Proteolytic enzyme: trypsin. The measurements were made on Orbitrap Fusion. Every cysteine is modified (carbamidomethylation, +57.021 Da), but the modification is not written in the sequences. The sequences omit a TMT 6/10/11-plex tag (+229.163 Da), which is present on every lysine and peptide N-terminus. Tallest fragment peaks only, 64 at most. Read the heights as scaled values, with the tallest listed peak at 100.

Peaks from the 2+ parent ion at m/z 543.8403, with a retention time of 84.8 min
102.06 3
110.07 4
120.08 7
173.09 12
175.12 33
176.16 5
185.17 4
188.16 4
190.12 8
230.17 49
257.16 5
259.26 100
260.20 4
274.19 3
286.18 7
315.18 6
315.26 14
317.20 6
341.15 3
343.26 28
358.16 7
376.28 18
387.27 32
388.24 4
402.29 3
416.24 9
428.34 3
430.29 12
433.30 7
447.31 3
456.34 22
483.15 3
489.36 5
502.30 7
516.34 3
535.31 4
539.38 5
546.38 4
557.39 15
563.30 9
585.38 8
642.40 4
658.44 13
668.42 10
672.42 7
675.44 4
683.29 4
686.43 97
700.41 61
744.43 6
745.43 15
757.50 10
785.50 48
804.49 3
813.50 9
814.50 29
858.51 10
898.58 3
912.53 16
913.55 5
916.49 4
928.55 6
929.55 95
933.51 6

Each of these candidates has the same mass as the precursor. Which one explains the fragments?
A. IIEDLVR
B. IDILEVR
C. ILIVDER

Candidate A. Matching b and y ions: 10 for A, 5 for B and 4 for C.

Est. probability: 99%
Assigned peaks: imm E = 102.06, y1 = 175.12, intact tag = 230.17, y2-NH3 = 257.16, y2 = 274.19, a1 = 315.26, b1 = 343.26, internal-IED = 358.16, y3 = 387.27, a2 = 428.34, b2 = 456.34, y4 = 502.30, a3 = 557.39, b3 = 585.38, a4 = 672.42, b4 = 700.41, y6 = 744.43, a5 = 785.50, b5 = 813.50